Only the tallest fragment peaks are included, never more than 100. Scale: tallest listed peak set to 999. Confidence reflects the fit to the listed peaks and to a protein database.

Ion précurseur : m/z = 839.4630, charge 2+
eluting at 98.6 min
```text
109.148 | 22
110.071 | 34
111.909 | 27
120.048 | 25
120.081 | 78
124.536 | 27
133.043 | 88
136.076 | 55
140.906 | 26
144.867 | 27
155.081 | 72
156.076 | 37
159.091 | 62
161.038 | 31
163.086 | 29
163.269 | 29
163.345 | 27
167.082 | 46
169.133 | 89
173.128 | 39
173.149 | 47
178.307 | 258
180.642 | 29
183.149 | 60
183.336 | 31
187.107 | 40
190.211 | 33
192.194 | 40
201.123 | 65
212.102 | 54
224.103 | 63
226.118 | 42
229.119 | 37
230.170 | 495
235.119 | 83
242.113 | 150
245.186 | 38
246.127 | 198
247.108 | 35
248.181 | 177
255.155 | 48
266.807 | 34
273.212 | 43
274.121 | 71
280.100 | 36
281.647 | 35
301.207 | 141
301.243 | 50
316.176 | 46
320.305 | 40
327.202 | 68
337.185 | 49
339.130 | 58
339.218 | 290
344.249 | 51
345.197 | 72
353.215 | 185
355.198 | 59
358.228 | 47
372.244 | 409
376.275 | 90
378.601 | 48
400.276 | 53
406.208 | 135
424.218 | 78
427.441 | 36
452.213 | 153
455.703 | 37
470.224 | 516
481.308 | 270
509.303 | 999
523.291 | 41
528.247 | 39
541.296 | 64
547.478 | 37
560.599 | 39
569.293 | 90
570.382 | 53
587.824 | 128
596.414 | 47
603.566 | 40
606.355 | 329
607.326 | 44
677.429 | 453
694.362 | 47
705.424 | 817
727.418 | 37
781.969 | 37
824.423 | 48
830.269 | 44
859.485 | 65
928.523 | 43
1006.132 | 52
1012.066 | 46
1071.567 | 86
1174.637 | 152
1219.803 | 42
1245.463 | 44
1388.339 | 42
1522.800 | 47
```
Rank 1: (tmt)-AAHPVPGSLDVC(cam)LI - 0.99
PTMs: a TMT 6/10/11-plex tag on the N-terminus and carbamidomethylation on C12
Chemical formula: C72[13C]4H125N18[15N]O21S
Theoretical neutral mass: 1676.9123 Da
Explained intensity: 53%
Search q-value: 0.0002
Measured neutral mass: 1676.911 Da
Order taken from the database: P6-D10, V11-C12
Peaks accounted for: 509.303 = b3 | 705.424 = b5 | 470.224 = internal-PGSLD | 230.170 = tag ion | 677.429 = a5 | 372.244 = b2 | 606.355 = b4 | 481.308 = a3 | 1174.637 = b10 | 242.113 = internal-PGS | 301.207 = b1 | 587.824 = b10^2 | 569.293 = internal-PGSLDV | 133.043 = Imm-C(cam) | 224.103 = internal-PGS-H2O | 355.198 = internal-PGSL | 344.249 = a2 | 273.212 = a1 | 928.523 = b8-H2O | 245.186 = y2 | 110.071 = Imm-H

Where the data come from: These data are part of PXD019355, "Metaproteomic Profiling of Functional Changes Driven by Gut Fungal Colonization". The biological material was derived from Mus musculus. Jejunal tissue lysed by bead-beating, trypsin digested, TMT 6-plex labelled, C18 nanoLC 120 min gradient, Orbitrap Fusion Lumos with MS2 and MS3 (SPS) acquisition. Sample details: material: jejunal tissue. The protease here was trypsin. Instrument: Orbitrap Fusion Lumos (fragmentation by HCD).